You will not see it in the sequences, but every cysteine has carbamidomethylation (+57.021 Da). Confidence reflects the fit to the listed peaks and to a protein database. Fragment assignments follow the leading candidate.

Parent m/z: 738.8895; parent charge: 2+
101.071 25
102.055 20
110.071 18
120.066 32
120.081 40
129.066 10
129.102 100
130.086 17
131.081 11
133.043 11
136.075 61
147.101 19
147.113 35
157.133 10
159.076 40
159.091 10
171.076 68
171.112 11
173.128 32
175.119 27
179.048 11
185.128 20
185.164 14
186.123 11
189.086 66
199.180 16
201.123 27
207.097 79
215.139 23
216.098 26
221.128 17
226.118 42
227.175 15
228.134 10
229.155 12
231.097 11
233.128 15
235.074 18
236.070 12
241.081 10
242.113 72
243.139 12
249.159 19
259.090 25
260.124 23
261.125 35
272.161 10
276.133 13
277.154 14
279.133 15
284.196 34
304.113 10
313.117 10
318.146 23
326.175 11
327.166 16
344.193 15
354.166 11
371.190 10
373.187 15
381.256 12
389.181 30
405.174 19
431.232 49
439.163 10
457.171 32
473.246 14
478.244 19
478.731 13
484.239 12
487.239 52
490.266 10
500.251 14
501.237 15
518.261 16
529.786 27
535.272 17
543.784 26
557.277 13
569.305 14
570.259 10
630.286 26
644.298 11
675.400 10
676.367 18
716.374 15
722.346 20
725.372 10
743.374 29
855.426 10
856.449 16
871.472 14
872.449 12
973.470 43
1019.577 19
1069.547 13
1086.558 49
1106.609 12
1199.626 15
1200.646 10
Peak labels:
- 120.066: y1
- 207.097: y2
- 216.098: b2
- 344.193: b3
- 569.305: b5
- 716.374: b6
- 973.470: b8
- 487.239: b8++
- 1086.558: b9
- 543.784: b9++
- 1199.626: b10
- 102.055: y1-H2O
- 189.086: y2-H2O
- 260.124: y3-H2O
- 327.166: b3-NH3
- 478.731: b8-NH3++
- 1069.547: b9-NH3
- 535.272: b9-NH3++
- 272.161: int(IAS)
- 371.190: int(QEI)
- 373.187: int(PQF)
- 405.174: int(FQE)
- 518.261: int(FQEI)
- 630.286: int(PQFQE)
- 743.374: int(PQFQEI)
- 101.071: imm. Q
- 120.081: imm. F
Assignment: TNKPQFQEIIAST [high, 99%]
Formula: C65H105N17O22 | Share of listed intensity explained: 32% | Cleavages seen: 9 of 12 | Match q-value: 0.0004 | Protein match: ATP synthase subunit alpha, chloroplastic (atpA, P56757) | Species: Arabidopsis thaliana | Specificity: one end was not made by the enzyme | Order not fixed by the main ion series: T1-N2, P4-Q5, Q7-E8

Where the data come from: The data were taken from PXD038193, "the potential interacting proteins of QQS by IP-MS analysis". Organism(s): Arabidopsis thaliana. Sample details: material: anthers; time: flower stage 12-15; genotype: QQS overexpression (35S:QQS-GFP); extract: anti-GFP immunoprecipitation. Cleaved with trypsin. Run on LTQ, fragmented with HCD.